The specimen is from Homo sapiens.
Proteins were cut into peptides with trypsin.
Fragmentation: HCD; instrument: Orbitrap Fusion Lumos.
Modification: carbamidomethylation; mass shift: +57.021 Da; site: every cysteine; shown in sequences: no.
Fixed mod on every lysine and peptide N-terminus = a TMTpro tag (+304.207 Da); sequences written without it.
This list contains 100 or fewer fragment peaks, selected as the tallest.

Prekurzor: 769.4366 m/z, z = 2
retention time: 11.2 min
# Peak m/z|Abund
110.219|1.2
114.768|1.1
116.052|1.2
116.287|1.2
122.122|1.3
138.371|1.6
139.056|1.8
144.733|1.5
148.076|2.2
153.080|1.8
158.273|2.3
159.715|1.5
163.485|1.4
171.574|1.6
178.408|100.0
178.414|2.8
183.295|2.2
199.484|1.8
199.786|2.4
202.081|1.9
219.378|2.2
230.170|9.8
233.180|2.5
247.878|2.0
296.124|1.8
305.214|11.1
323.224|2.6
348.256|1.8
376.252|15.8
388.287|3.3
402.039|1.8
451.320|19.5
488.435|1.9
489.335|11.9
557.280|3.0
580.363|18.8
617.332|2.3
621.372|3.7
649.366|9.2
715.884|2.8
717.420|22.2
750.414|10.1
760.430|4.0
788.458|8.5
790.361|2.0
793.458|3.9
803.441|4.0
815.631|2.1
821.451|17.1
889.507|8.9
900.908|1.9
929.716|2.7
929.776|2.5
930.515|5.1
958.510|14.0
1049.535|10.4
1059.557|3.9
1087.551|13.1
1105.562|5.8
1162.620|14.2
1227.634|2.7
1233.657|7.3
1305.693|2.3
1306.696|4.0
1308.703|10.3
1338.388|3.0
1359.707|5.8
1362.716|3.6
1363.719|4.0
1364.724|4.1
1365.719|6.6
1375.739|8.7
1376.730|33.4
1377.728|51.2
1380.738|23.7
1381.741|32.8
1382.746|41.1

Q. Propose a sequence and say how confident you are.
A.
- ALCTAHEK 99%

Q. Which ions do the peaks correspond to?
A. whole tag (305.214) | a1+ (348.256) | b1+ (376.252) | y1+ (451.320) | b2+ (489.335) | y2+ (580.363) | a3+ (621.372) | b3+ (649.366) | y3+ (717.420) | b4+ (750.414) | precursor-H2O++ (760.430) | y4+ (788.458) | a5+ (793.458) | b5-H2O+ (803.441) | b5+ (821.451) | y5+ (889.507) | a6+ (930.515) | b6+ (958.510) | y6+ (1049.535) | a7+ (1059.557) | b7+ (1087.551) | y7+ (1162.620)

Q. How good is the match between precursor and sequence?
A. m/z (calc) = 769.4362; error = +0.5 ppm.

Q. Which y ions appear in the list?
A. y1, y2, y3, y4, y5, y6 and y7.

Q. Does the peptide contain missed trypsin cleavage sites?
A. No, none.